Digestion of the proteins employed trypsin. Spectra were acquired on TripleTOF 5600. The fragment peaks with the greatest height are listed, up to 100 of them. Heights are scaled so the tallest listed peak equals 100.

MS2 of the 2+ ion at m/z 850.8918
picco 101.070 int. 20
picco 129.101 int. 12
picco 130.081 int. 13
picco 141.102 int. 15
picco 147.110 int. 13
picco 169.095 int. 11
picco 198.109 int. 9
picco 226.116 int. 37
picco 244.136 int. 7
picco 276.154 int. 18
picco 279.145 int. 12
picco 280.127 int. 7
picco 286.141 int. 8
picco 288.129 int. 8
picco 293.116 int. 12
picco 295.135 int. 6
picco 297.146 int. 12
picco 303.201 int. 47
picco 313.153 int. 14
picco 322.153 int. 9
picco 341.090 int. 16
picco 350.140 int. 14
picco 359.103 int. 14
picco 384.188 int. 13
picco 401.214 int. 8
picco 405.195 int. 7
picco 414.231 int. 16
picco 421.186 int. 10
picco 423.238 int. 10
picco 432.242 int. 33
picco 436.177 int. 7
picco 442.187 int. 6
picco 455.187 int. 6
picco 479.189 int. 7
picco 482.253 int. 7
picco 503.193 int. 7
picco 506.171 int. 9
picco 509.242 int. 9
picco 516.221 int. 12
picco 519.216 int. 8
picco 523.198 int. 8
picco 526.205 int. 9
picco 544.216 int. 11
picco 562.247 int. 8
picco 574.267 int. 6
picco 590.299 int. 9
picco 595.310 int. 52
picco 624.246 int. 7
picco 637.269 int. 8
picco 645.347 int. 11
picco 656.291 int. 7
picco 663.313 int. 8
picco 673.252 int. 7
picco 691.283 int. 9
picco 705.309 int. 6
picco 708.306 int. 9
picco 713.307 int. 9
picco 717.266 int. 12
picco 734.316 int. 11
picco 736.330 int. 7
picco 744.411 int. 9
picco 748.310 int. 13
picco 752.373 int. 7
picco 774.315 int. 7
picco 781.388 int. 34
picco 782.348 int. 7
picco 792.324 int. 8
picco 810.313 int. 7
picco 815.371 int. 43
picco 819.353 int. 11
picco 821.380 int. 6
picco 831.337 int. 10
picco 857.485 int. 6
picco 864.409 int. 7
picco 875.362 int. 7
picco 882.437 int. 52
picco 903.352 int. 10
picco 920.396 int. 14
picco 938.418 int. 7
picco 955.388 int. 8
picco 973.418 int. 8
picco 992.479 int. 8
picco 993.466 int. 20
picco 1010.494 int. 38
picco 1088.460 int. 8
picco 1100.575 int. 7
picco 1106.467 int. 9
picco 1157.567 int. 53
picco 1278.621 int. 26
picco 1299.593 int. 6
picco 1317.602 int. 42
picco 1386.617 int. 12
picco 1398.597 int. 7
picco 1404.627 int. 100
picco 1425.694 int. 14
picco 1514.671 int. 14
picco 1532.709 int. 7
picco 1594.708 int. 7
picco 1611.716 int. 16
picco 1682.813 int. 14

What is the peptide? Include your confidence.
APQSC[Carbamidomethyl]FQTWYEGVK [0.99]

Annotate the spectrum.
147.110 y1+, 303.201 y3+, 432.242 y4+, 595.310 y5+, 781.388 y6+, 882.437 y7+, 1010.494 y8+, 1157.567 y9+, 1317.602 y10+, 1404.627 y11+, 1532.709 y12+, 815.371 y13++, 169.095 b2+, 384.188 b4+, 544.216 b5+, 691.283 b6+, 819.353 b7+, 920.396 b8+, 1106.467 b9+, 1398.597 b11+, 129.101 y1-H2O+, 414.231 y4-H2O+, 864.409 y7-H2O+, 992.479 y8-H2O+, 993.466 y8-NH3+, 1299.593 y10-H2O+, 1386.617 y11-H2O+, 1514.671 y12-H2O+, 1611.716 y13-H2O+, 279.145 b3-H2O+, 280.127 b3-NH3+, 526.205 b5-H2O+, 903.352 b8-NH3+, 1088.460 b9-H2O+, 141.102 a2+, 516.221 a5+, 286.141 internal-EGV, 293.116 internal-YE, 313.153 internal-PQS, 479.189 internal-WYE, 523.198 internal-QSC[Carbamidomethyl]F, 748.310 internal-PQSC[Carbamidomethyl]FQ, 101.070 immonium Q

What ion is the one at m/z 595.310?
At m/z 595.310: y5+, corresponding to the last 5 residues (YEGVK), charge 1+.